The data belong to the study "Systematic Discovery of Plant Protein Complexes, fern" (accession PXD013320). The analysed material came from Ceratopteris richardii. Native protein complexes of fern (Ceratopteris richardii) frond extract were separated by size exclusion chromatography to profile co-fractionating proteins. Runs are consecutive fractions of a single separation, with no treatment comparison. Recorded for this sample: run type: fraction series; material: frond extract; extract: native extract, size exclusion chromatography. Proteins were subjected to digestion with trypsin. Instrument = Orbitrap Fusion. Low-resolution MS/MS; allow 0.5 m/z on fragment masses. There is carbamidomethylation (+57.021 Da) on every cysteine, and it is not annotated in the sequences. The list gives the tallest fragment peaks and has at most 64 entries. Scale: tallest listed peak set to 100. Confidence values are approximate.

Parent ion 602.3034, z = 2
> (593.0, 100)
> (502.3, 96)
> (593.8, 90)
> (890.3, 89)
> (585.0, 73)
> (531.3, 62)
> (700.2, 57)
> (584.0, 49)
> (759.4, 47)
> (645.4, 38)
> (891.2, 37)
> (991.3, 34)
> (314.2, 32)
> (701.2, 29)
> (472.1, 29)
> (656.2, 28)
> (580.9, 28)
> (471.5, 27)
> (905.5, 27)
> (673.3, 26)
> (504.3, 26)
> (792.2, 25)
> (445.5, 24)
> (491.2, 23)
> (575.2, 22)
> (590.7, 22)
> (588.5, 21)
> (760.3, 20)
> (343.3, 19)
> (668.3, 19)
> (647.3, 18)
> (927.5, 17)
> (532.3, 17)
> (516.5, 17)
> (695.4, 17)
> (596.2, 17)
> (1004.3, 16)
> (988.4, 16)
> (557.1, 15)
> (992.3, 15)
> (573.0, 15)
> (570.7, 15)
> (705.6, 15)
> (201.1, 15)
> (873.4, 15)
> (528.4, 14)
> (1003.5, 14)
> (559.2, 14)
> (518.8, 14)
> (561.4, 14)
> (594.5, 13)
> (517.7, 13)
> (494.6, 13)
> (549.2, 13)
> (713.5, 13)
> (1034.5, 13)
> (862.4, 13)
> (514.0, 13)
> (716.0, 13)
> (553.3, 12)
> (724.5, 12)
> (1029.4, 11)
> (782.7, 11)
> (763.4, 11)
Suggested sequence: SLIMNNPQMR
How sure: very strong, 99%
Mods: none
Monoisotopic mass: 1202.5900 Da
Backbone bonds with an ion: 5 of 9
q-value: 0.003
Protein: Uncharacterized protein (KP509_21G029800, A0A8T2S8W3)
Protein positions: 181-190
Protein's organism: Ceratopteris richardii
Neutral mass: 1202.592 Da
Residues whose order the peaks leave open: S1-L2, P7-R10
What each peak is:
> (593.0, 100) <prec-H2O(2+)>
> (502.3, 96) <y8(2+)>
> (593.8, 90) <?>
> (890.3, 89) <y7>
> (585.0, 73) <?>
> (531.3, 62) <y4>
> (700.2, 57) <?>
> (584.0, 49) <?>
> (759.4, 47) <y6>
> (645.4, 38) <y5>
> (891.2, 37) <y7 isotope>
> (991.3, 34) <?>
> (314.2, 32) <b3>
> (701.2, 29) <?>
> (472.1, 29) <?>
> (656.2, 28) <?>
> (580.9, 28) <?>
> (471.5, 27) <?>
> (905.5, 27) <?>
> (673.3, 26) <b6>
> (504.3, 26) <?>
> (792.2, 25) <?>
> (445.5, 24) <?>
> (491.2, 23) <?>
> (575.2, 22) <?>
> (590.7, 22) <?>
> (588.5, 21) <?>
> (760.3, 20) <y6 isotope>
> (343.3, 19) <?>
> (668.3, 19) <?>
> (647.3, 18) <?>
> (927.5, 17) <?>
> (532.3, 17) <y4 isotope>
> (516.5, 17) <?>
> (695.4, 17) <?>
> (596.2, 17) <?>
> (1004.3, 16) <?>
> (988.4, 16) <?>
> (557.1, 15) <?>
> (992.3, 15) <?>
> (573.0, 15) <?>
> (570.7, 15) <?>
> (705.6, 15) <?>
> (201.1, 15) <b2>
> (873.4, 15) <y7-NH3>
> (528.4, 14) <?>
> (1003.5, 14) <y8>
> (559.2, 14) <b5>
> (518.8, 14) <?>
> (561.4, 14) <?>
> (594.5, 13) <?>
> (517.7, 13) <?>
> (494.6, 13) <?>
> (549.2, 13) <?>
> (713.5, 13) <?>
> (1034.5, 13) <?>
> (862.4, 13) <?>
> (514.0, 13) <?>
> (716.0, 13) <?>
> (553.3, 12) <?>
> (724.5, 12) <?>
> (1029.4, 11) <?>
> (782.7, 11) <?>
> (763.4, 11) <?>